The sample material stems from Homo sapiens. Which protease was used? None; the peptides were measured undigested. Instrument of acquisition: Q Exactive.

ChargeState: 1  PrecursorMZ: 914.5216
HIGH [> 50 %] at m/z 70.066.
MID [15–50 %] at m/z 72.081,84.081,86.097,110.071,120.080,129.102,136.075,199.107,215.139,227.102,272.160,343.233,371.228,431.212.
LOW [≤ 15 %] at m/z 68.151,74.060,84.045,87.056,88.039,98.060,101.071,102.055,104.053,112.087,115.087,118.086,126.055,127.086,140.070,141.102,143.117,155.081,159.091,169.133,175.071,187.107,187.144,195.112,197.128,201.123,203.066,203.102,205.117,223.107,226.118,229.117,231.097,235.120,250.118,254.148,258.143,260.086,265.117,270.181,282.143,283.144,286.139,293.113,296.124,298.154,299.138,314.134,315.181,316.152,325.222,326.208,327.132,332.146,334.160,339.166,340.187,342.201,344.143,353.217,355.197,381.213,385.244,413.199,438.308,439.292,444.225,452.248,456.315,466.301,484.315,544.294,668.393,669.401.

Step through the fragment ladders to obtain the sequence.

Neutral precursor mass: 913.514 Da, from m/z 914.5216 at charge 1+.

y series (read from the C-terminus; start 19.018, water plus a proton):
y1 118.086: +99.068 = V
y2 205.117: +87.031 = S
y3 334.160: +129.043 = E
y4 431.212: +97.052 = P
y5 544.294: +113.082 = L/I
Remaining mass between the last y ion and MH+: 370.23 = unidentified residues

The b-ion series, read from the N-terminus, with a start of 1.007 (one proton):
b2 215.139: +214.132 = maybe L/I + T; order not shown
b3 272.160: +57.021 = G
b4 371.228: +99.068 = V
b5 484.315: +113.087 = L/I

So far the sequence reads [214.132 Da]GVLPESV, with masses in place of the unread parts. Each L may be isoleucine.

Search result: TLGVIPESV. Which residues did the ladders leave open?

214.132 Da is TL, whose residues add up to 214.132.
Total: 913.512 Da calculated, 913.514 Da from the precursor.

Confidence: secure
Peaks accounted for: y1 (118.086) | y2 (205.117) | y3 (334.160) | y4 (431.212) | y5 (544.294) | b2 (215.139) | b3 (272.160) | b4 (371.228) | b5 (484.315) | y2-H2O (187.107) | y3-H2O (316.152) | y4-H2O (413.199) | b4-H2O (353.217) | b5-H2O (466.301) | a1 (74.060) | a2 (187.144) | a4 (343.233) | a5 (456.315) | int(PE-CO) (199.107) | int(PE) (227.102) | int(LGV) (270.181) | int(PES-H2O) (296.124) | int(PES) (314.134) | int(IPE) (340.187) | P immonium (70.066) | V immonium (72.081) | E-H2O immonium (84.045) | L/I immonium (86.097) | E immonium (102.055)